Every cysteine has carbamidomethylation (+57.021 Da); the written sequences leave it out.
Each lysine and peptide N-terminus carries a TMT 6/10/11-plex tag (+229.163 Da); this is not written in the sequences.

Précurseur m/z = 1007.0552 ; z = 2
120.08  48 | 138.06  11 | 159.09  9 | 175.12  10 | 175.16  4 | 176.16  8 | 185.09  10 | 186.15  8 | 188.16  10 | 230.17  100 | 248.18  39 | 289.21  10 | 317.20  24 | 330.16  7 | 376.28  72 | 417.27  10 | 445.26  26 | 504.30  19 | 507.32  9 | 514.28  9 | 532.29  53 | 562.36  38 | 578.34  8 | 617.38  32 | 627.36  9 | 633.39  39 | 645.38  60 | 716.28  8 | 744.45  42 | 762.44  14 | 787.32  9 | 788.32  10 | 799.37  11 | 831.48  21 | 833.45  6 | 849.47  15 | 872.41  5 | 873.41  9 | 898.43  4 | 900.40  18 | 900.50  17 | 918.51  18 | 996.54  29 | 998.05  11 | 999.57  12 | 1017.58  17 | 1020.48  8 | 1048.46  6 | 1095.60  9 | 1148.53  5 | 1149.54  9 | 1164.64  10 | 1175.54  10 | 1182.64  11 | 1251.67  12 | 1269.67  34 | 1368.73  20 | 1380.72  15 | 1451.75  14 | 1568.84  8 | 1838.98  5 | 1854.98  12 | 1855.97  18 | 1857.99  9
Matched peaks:
| m/z | ion |
|---|---|
| 376.28 | y1 +K |
| 562.36 | y2 +W |
| 633.39 | y3 +A |
| 762.44 | y4 +E |
| 849.47 | y5 +S |
| 996.54 | y6 +F |
| 1095.60 | y7 +V |
| 1182.64 | y8 +S |
| 1269.67 | y9 +S |
| 1368.73 | y10 +V |
| 1568.84 | y12 +SI |
| 317.20 | b1 +S |
| 445.26 | b2 +Q |
| 532.29 | b3 +S |
| 645.38 | b4 +I |
| 744.45 | b5 +V |
| 831.48 | b6 +S |
| 918.51 | b7 +S |
| 1017.58 | b8 +V |
| 1164.64 | b9 +F |
| 1251.67 | b10 +S |
| 1380.72 | b11 +E |
| 1451.75 | b12 +A |
| 514.28 | b3-H2O |
| 627.36 | b4-H2O |
| 900.50 | b7-H2O |
| 999.57 | b8-H2O |
| 289.21 | a1 |
| 417.27 | a2 |
| 504.30 | a3 |
| 617.38 | a4 |
| 998.05 | precursor-H2O++ |
| 120.08 | imm. F |
| 159.09 | imm. W |
| 230.17 | cleaved tag |
Sequence: SQSIVSSVFSEAWK [99%]
Molecular formula: C86[13C]8H147N19[15N]2O27
Explained intensity: 76%
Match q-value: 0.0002
Protein's organism: Homo sapiens
Order not fixed by the main ion series: none

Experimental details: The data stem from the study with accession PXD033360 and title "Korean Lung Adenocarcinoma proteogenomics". The sample material stems from Homo sapiens. Experimental condition: material: lung tissue; clinical group: never-smoker lung adenocarcinoma without EGFR or ALK alteration; extract: tryptic peptides, high-pH reversed-phase fraction, global proteome; fraction: 16. enzyme=trypsin. The mass spectrometer used was Q Exactive, with HCD as the fragmentation method.